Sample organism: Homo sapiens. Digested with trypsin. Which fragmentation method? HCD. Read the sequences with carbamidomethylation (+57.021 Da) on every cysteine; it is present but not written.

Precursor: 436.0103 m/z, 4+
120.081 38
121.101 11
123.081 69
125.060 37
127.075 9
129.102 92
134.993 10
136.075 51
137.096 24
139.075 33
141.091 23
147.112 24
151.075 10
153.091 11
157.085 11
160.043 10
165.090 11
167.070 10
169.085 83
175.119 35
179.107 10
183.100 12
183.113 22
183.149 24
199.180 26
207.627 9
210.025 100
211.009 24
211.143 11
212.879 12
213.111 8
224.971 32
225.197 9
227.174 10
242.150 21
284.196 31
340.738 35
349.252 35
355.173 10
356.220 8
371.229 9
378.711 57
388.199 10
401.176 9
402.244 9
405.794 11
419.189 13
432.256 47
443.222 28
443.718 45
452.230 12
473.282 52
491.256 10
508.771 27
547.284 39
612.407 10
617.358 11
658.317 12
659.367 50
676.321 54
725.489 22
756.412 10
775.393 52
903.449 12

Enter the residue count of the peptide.
It has 14 residues.

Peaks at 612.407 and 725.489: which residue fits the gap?
Taking the difference yields 113.082, in agreement with leucine or isoleucine (L/I), residue mass 113.084.

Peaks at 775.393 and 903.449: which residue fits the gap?
Spacing 128.056 -> glutamine (Q), residue mass 128.059.

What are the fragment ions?
129.102 = y1-H2O, 676.321 = y5, 775.393 = y6, 432.256 = y3, 443.718 = y7-NH3^2, 547.284 = y4, 443.222 = y7-H2O^2, 508.771 = y8^2, 147.112 = y1, 725.489 = b6, 452.230 = y7^2, 903.449 = y7, 183.100 = y4^3, 658.317 = y5-H2O, 388.199 = y6^2, 612.407 = b5, 371.229 = internal LKE, 401.176 = internal DER, 207.627 = y3-H2O^2, 356.220 = internal EIL

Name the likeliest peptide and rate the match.
KLKEILLQVEDERK
ID confidence: firm, 99%

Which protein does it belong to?
Myosin-11 (MYH11, P35749), residues 1850 to 1863.

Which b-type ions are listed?
b5 and b6.